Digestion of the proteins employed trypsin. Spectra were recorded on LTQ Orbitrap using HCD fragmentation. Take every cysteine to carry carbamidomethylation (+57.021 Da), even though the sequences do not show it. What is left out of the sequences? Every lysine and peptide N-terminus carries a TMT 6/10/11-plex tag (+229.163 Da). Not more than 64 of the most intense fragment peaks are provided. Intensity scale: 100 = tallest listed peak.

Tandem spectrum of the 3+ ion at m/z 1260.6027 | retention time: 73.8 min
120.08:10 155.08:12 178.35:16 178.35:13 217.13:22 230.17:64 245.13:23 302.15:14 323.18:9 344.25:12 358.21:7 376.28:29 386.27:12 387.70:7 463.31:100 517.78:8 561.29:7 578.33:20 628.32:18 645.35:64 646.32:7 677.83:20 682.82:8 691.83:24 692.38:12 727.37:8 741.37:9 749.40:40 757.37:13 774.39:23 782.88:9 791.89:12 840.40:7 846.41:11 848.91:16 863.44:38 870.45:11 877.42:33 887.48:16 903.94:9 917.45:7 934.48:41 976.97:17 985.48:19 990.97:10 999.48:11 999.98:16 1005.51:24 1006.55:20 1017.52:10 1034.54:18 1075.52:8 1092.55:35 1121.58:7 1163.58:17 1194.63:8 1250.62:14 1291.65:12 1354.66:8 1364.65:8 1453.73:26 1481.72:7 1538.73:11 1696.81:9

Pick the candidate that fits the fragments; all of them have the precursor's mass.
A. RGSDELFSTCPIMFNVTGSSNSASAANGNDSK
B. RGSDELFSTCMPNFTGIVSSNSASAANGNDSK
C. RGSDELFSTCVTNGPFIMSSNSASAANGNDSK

C fits best. A count of matched b and y ions gives 27 for A, 26 for B and 31 for C.

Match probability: 99%
What each peak is:
120.08: immonium F
155.08: internal GP
217.13: internal PF-CO
230.17: whole tag
245.13: internal PF
302.15: internal GPF
323.18: b4^2+
358.21: internal PFI
376.28: y1
386.27: b1
387.70: b5^2+
463.31: y2
517.78: b7^2+
561.29: b8^2+
578.33: y3
628.32: b4-NH3
645.35: b4
691.83: b10^2+
692.38: y4
741.37: b11^2+
749.40: y5
757.37: b5-NH3
774.39: b5
782.88: b12-H2O^2+
791.89: b12^2+
840.40: b13-NH3^2+
846.41: y6-NH3
848.91: b13^2+
863.44: y6
870.45: b6-NH3
877.42: b14^2+
887.48: b6
917.45: y7-NH3
934.48: y7
990.97: b16-NH3^2+
999.48: b16^2+
999.98: b16^2+ M+1
1005.51: y8
1006.55: a7
1017.52: b7-NH3
1034.54: b7
1075.52: y9-NH3
1092.55: y9
1121.58: b8
1163.58: y10
1250.62: y11
1364.65: y12
1453.73: a11
1481.72: b11
1538.73: y14
1696.81: b13